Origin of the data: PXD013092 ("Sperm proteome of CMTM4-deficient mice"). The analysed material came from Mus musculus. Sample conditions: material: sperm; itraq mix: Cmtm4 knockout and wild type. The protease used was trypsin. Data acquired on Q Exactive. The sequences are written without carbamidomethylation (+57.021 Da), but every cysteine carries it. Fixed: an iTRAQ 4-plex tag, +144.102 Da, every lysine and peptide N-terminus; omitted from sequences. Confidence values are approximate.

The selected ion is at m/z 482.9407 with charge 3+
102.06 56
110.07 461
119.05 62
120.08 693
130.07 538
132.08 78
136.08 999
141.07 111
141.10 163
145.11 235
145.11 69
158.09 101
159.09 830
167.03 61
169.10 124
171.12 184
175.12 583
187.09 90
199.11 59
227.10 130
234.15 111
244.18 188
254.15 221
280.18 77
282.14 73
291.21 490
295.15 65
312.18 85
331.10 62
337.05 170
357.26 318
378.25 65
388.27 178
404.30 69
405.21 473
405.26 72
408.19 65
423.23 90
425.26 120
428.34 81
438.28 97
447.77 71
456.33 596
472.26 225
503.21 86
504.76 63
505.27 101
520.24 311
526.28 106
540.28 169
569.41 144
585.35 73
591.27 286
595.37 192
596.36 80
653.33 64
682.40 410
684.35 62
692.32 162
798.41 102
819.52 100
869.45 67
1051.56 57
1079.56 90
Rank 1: VIVLWTAN[+0.9840]TER, probability 0.99
Calculated monoisotopic mass: 1445.8000 Da | Mass error: +0.2 ppm | Explained intensity: 36% | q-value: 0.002 | From protein: Inositol-3-phosphate synthase 1 (Isyna1, Q9JHU9) | Protein's organism: Mus musculus | Measured neutral mass: 1445.800 Da | Stretches of unproven order: T9-E10
Marked peaks:
102.06 56 E immonium
110.07 461 n/a
119.05 62 n/a
120.08 693 n/a
130.07 538 n/a
132.08 78 n/a
136.08 999 n/a
141.07 111 n/a
141.10 163 n/a
145.11 235 tag ion
145.11 69 n/a
158.09 101 y1-NH3
159.09 830 W immonium
167.03 61 n/a
169.10 124 n/a
171.12 184 n/a
175.12 583 y1
187.09 90 n/a
199.11 59 n/a
227.10 130 n/a
234.15 111 n/a
244.18 188 b1
254.15 221 n/a
280.18 77 n/a
282.14 73 n/a
291.21 490 n/a
295.15 65 n/a
312.18 85 n/a
331.10 62 n/a
337.05 170 n/a
357.26 318 b2
378.25 65 n/a
388.27 178 n/a
404.30 69 n/a
405.21 473 y3
405.26 72 n/a
408.19 65 n/a
423.23 90 n/a
425.26 120 n/a
428.34 81 a3
438.28 97 n/a
447.77 71 n/a
456.33 596 b3
472.26 225 n/a
503.21 86 y4-NH3
504.76 63 n/a
505.27 101 n/a
520.24 311 y4
526.28 106 n/a
540.28 169 n/a
569.41 144 b4
585.35 73 n/a
591.27 286 y5
595.37 192 n/a
596.36 80 n/a
653.33 64 n/a
682.40 410 n/a
684.35 62 n/a
692.32 162 y6
798.41 102 n/a
819.52 100 n/a
869.45 67 n/a
1051.56 57 n/a
1079.56 90 n/a